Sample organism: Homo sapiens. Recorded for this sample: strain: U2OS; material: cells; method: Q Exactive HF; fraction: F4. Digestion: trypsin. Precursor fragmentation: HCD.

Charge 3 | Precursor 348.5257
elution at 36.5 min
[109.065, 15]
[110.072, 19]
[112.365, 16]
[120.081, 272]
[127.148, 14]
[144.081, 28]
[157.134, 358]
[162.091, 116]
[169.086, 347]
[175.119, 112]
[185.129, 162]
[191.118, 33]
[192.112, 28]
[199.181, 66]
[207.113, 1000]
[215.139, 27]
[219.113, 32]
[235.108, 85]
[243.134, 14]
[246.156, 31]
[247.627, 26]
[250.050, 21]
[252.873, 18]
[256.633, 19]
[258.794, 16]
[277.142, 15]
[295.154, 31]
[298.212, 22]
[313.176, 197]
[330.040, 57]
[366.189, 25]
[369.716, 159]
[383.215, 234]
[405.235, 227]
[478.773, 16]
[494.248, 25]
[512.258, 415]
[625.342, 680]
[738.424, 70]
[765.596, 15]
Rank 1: SFALLEHAR
Posterior probability: 0.99
Close rivals: none close
Elemental formula: C47H74N14O13 | Calculated mass: 1042.5560 Da | Precursor mass error: -0.7 ppm | Protein match: Zinc finger protein 92 homolog (ZFP92, A6NM28) | Protein positions: 248-256 | Residues whose order the peaks leave open: none
Assigned peaks:
[109.065, 15] none
[110.072, 19] imm(H)
[112.365, 16] none
[120.081, 272] imm(F)
[127.148, 14] none
[144.081, 28] none
[157.134, 358] internal AL-CO
[162.091, 116] none
[169.086, 347] none
[175.119, 112] y1
[185.129, 162] internal AL
[191.118, 33] internal FA-CO
[192.112, 28] y3²⁺
[199.181, 66] none
[207.113, 1000] a2
[215.139, 27] internal LE-CO
[219.113, 32] internal FA
[235.108, 85] b2
[243.134, 14] internal LE
[246.156, 31] y2
[247.627, 26] y4-H2O²⁺
[250.050, 21] none
[252.873, 18] none
[256.633, 19] y4²⁺
[258.794, 16] none
[277.142, 15] none
[295.154, 31] none
[298.212, 22] internal ALL
[313.176, 197] y5²⁺
[330.040, 57] none
[366.189, 25] y3-NH3
[369.716, 159] y6²⁺
[383.215, 234] y3
[405.235, 227] y7²⁺
[478.773, 16] y8²⁺
[494.248, 25] y4-H2O
[512.258, 415] y4
[625.342, 680] y5
[738.424, 70] y6
[765.596, 15] none